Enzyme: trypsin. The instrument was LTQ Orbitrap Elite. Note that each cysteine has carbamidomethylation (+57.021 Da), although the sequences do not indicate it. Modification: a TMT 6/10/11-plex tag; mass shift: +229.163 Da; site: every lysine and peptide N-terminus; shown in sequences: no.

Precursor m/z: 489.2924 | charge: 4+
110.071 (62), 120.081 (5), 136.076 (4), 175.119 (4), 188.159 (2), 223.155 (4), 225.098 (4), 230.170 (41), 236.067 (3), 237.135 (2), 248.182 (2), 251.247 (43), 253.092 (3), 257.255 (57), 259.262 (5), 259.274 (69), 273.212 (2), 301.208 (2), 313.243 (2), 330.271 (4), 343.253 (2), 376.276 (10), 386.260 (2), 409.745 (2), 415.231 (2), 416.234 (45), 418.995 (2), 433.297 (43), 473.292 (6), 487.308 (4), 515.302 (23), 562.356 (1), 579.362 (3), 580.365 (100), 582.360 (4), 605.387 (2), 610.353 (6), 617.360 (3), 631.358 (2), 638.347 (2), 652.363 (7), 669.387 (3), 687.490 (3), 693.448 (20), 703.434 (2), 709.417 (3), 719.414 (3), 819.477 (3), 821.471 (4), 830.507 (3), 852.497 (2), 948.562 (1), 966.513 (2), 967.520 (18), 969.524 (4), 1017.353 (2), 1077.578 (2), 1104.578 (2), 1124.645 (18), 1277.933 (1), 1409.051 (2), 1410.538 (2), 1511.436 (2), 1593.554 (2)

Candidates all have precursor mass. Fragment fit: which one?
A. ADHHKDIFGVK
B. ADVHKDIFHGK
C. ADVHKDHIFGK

C, sequence ADVHKDHIFGK. The b and y ion matches total 3 for A, 8 for B and 11 for C.

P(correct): 99%
Peak labels:
- y1 +K, 376.276
- y2 +G, 433.297
- y3 +F, 580.365
- y4 +I, 693.448
- y5 +H, 830.507
- b1 +A, 301.208
- b2 +D, 416.234
- b3 +V, 515.302
- b4 +H, 652.363
- b6 +KD, 1124.645
- b7^2+ +H, 631.358
- y3-H2O, 562.356
- a1, 273.212
- a3, 487.308
- int DH-CO, 225.098
- int VH, 237.135
- int DH, 253.092
- int KD, 473.292
- int HKD, 610.353
- int DVHK, 709.417
- H immonium, 110.071
- F immonium, 120.081
- whole tag, 230.170